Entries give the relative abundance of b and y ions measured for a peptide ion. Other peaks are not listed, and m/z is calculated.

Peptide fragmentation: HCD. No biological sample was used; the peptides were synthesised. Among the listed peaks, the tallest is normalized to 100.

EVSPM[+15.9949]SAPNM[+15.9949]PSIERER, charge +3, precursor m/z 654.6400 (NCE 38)
175.119 45 y1
229.118 36 b2
230.635 3 y3++
304.162 8 y2
443.741 26 y7++
460.263 13 y3
517.258 3 y8++
574.280 12 y9++
589.305 4 y4
622.806 88 y10++
658.325 33 y11++
701.841 100 y12++
775.359 33 y13++
823.885 7 y14++
867.401 3 y15++
886.474 22 y7

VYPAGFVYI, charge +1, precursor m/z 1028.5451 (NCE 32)
263.139 25 b2
295.165 20 y2
360.192 10 b3
431.229 4 b4
488.250 12 b5
635.319 100 b6
734.387 19 b7
766.413 36 y7
897.451 5 b8
929.477 8 y8

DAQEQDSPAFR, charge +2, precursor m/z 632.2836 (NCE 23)
175.119 13 y1
187.071 21 b2
315.130 39 b3
322.187 9 y2
393.224 5 y3
410.701 3 y7++
444.173 40 b4
475.222 2 y8++
490.277 65 y4
539.252 63 y9++
572.231 18 b5
574.770 7 y10++
577.309 47 y5
687.258 13 b6
692.336 78 y6
774.290 19 b7
820.395 89 y7
871.343 1 b8
942.380 4 b9
949.437 100 y8
1077.496 8 y9
1089.448 6 b10

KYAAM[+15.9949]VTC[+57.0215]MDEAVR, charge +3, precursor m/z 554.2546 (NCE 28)
175.119 52 y1
274.187 7 y2
291.141 30 b5++
340.675 7 b6++
345.224 30 y3
360.671 5 y6++
363.203 5 b3
391.199 41 b7++
434.240 17 b4
440.686 22 y7++
471.215 10 b8++
474.267 36 y4
491.210 10 y8++
581.275 43 b5
589.294 100 y5
680.344 83 b6
720.334 81 y6
781.391 23 b7
880.365 94 y7
941.422 22 b8
981.413 25 y8
1080.481 5 y9

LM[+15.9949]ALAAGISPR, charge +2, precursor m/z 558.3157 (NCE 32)
175.119 2 y1
261.127 39 b2
272.172 4 y2
332.164 54 b3
359.204 10 y3
445.248 5 b4
472.288 3 y4
501.774 2 y10++
516.285 2 b5
529.309 27 y5
587.322 1 b6
600.346 42 y6
644.344 1 b7
671.383 73 y7
784.468 35 y8
855.505 100 y9
1002.540 4 y10

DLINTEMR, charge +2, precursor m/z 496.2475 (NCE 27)
175.119 4 y1
229.118 48 b2
306.159 9 y2
325.650 1 y5++
342.202 6 b3
382.192 6 y6++
435.202 6 y3
438.734 1 y7++
456.245 1 b4
536.250 22 y4
557.293 1 b5
650.293 100 y5
763.377 60 y6

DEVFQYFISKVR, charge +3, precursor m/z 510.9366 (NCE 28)
175.119 3 y1
245.077 73 b2
274.187 2 y2
301.703 2 y5++
344.145 10 b3
375.237 1 y6++
402.282 2 y3
456.769 15 y7++
489.314 16 y4
491.214 1 b4
520.798 22 y8++
594.332 100 y9++
602.398 15 y5
619.272 1 b5
643.866 77 y10++
708.388 1 y11++
749.467 20 y6
782.336 1 b6
912.530 31 y7
1040.589 7 y8

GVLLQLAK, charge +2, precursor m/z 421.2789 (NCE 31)
147.113 19 y1
157.097 36 b2
218.150 13 y2
270.181 12 b3
331.234 20 y3
343.234 12 y6++
459.293 34 y4
572.377 67 y5
685.461 100 y6

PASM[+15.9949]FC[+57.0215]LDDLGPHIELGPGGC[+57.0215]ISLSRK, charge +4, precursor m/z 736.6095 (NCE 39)
147.113 16 y1
169.097 26 b2
252.169 3 y4++
256.129 16 b3
295.685 7 y5++
303.214 5 y2
390.246 20 y3
403.165 17 b4
489.263 4 y9++
503.330 23 y4
537.790 9 y10++
550.233 8 b5
566.301 5 y11++
590.362 100 y5
703.446 27 y6
710.264 4 b6
729.313 17 b13++
823.348 3 b7
850.376 11 b15++
863.477 9 y7
920.498 9 y8
935.429 4 b17++
977.520 15 y9
1003.528 5 y19++
1053.402 6 b9
1074.572 5 y10
1131.594 9 y11
1244.678 5 y12
1373.721 6 y13

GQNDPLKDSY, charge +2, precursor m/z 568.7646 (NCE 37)
182.081 76 y1
186.087 100 b2
269.113 22 y2
300.130 9 b3
361.690 13 y6++
384.140 3 y3
415.157 12 b4
512.235 86 y4
625.319 24 y5
722.372 81 y6
837.399 5 y7
868.416 8 b8
951.442 8 y8
955.448 7 b9

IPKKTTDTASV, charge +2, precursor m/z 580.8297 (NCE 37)
118.086 32 y1
205.118 100 y2
211.144 8 b2
276.155 3 y3
339.239 5 b3
443.256 7 b8++
467.334 3 b4
478.774 5 b9++
524.288 11 y10++
784.456 8 b7
822.420 8 y8
885.504 7 b8
950.515 14 y9
956.541 18 b9
1043.573 6 b10
1047.568 23 y10

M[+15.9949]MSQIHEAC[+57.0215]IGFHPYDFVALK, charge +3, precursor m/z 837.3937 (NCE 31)
147.113 38 y1
260.197 23 y2
279.083 23 b2
331.234 18 y3
366.115 10 b3
476.761 11 y8++
494.174 12 b4
545.290 11 y9++
552.717 4 b9++
577.371 14 y5
607.258 10 b5
779.834 11 b13++
819.411 18 y14++
855.461 5 y7
873.359 8 b7
883.932 13 y15++
952.514 100 y8
967.405 19 b16++
1040.939 17 b17++
1073.033 3 y18++
1089.573 12 y9
1090.474 15 b18++
1116.549 18 y19++
1125.992 17 b19++
1182.534 5 b20++
1217.511 4 b10
1274.533 4 b11
1293.663 10 y11
1421.601 15 b12

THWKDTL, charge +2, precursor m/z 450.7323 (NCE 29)
132.102 18 y1
233.150 18 y2
239.114 100 b2
334.661 13 b5++
385.185 19 b6++
400.208 90 y6++
425.193 17 b3
476.271 11 y4
553.288 3 b4
662.351 70 y5
668.315 12 b5
769.363 8 b6

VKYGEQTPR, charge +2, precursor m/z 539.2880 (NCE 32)
175.119 1 y1
228.171 17 b2
272.172 4 y2
373.219 5 y3
391.234 7 b3
425.706 2 y7++
448.255 1 b4
489.754 33 y8++
501.278 6 y4
577.298 1 b5
630.321 4 y5
687.342 29 y6
705.357 1 b6
850.405 100 y7
978.500 2 y8